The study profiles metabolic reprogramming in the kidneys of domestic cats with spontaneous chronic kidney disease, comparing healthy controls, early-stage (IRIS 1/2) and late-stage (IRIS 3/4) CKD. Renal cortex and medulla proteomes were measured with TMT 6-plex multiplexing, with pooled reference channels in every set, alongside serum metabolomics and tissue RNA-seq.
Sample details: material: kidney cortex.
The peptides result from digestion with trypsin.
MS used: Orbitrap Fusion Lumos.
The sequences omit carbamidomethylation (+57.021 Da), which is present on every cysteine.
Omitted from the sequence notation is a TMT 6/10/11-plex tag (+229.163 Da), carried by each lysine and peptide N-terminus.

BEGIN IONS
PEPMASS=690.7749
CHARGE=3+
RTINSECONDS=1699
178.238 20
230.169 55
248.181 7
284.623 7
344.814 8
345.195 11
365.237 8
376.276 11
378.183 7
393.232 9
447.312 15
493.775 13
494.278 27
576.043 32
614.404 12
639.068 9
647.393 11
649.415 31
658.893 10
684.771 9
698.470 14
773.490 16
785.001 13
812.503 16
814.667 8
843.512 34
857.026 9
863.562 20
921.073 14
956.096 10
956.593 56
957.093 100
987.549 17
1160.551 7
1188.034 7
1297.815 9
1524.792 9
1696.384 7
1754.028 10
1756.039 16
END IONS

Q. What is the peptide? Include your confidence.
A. DAKPKPVAEAK - 0.99

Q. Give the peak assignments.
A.
y1: 376.276
y2: 447.312
y4: 647.393
y6: 843.512
y8: 1297.815
y8²⁺: 649.415
y10²⁺: 863.562
y10³⁺: 576.043
b1: 345.195
b3: 773.490
b5²⁺: 614.404
b9²⁺: 812.503
parent-H2O³⁺: 684.771
intact tag: 230.169